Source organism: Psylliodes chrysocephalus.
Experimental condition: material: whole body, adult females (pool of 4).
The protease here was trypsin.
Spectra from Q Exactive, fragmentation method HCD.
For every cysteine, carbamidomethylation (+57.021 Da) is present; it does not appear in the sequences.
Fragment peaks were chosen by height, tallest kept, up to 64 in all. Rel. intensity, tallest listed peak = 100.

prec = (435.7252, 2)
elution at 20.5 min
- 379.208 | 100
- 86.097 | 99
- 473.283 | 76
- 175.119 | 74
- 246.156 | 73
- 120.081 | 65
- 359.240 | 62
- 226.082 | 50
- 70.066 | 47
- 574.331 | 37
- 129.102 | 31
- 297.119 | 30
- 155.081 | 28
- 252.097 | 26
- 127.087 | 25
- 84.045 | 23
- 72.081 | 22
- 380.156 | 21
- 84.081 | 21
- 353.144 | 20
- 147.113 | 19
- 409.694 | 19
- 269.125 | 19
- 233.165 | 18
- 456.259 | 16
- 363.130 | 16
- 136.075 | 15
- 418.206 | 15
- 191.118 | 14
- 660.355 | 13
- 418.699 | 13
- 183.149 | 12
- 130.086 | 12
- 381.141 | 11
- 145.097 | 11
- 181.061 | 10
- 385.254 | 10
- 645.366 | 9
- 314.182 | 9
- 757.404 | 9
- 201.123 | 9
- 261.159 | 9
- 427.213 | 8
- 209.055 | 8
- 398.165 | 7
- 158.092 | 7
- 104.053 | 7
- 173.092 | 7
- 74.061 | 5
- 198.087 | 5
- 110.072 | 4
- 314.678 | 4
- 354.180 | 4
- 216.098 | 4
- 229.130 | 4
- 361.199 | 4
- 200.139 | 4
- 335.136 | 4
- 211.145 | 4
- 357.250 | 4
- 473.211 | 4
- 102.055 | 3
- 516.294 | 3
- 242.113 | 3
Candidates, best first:
1) [-17.0265]-QNATNLAR 99%
PTMs: cyclisation to pyroglutamate on the N-terminus; Chemical formula: C35H59N13O13; Explained intensity: 53%; Cleavages seen: 6 of 7; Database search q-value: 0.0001; Protein: Mitochondrial-processing peptidase subunit beta (PSYICH_LOCUS8300, A0A9P0CSJ0); Location: 321-328; Residues the ladder does not order: Q1-N2
What each peak is: immonium T 74.061, a1 84.045, immonium L/I 86.097, int. AT-CO 145.097, int. AT-H2O 155.081, y1-NH3 158.092, int. AT 173.092, y1 175.119, a2 198.087, b2-NH3 209.055, int. TN 216.098, b2 226.082, y2-NH3 229.130, y2 246.156, a3 269.125, b3 297.119, y6-H2O^2 314.182, y3 359.240, b4-H2O 380.156, b4-NH3 381.141, b4 398.165, precursor-NH3^2 427.213, y4-NH3 456.259, y4 473.283, y5 574.331, y6 645.366